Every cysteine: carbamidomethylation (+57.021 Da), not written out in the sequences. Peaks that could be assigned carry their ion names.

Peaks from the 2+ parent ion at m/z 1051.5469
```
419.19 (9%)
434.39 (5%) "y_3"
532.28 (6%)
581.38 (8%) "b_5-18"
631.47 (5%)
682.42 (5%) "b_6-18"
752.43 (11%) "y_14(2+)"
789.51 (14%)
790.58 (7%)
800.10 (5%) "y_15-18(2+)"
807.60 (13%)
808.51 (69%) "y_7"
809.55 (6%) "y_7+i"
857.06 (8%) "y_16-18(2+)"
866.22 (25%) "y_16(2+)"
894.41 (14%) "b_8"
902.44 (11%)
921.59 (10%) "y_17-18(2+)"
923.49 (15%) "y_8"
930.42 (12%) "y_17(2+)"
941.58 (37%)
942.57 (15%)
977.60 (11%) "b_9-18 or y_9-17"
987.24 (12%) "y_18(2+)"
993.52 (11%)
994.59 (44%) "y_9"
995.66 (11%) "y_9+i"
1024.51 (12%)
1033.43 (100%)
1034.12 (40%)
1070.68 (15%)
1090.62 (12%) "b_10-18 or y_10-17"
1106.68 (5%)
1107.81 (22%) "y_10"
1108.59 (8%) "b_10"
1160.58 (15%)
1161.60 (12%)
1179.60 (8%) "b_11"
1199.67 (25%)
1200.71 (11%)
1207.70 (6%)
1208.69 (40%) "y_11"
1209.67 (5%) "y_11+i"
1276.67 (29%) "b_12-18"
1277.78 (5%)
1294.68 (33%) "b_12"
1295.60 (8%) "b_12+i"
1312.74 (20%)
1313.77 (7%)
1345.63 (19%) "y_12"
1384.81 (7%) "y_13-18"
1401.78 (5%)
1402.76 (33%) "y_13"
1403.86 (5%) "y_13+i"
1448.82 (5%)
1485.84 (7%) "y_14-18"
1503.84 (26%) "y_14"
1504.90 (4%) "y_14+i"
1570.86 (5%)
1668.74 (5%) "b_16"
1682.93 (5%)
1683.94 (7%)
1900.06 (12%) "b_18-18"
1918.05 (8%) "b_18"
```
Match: ELENITGHTIADSTGEIK(+8)R(+10) [99%]
Modified residues: a heavy SILAC label on K18 and a heavy SILAC label on R19 | Calculated mass: 2101.0770 Da | Bonds covered: 13 of 18 | Source protein: Uncharacterized protein (NWMN_0647, A0A0H3K6N5) | Organism: Staphylococcus aureus | Observed mass: 2101.079 Da | Residues whose order the peaks leave open: N4-I5, S13-E16, I17-K18

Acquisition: The sample under study is from Staphylococcus aureus subsp. aureus str. Newman. Recorded for this sample: strain: Newman; material: cells; medium: chemically defined medium without methionine; treatment: methionine addition after methionine deprivation; dose: 10 mM methionine. Enzyme: trypsin. Fragments were measured at unit resolution, so match them within 0.5 m/z.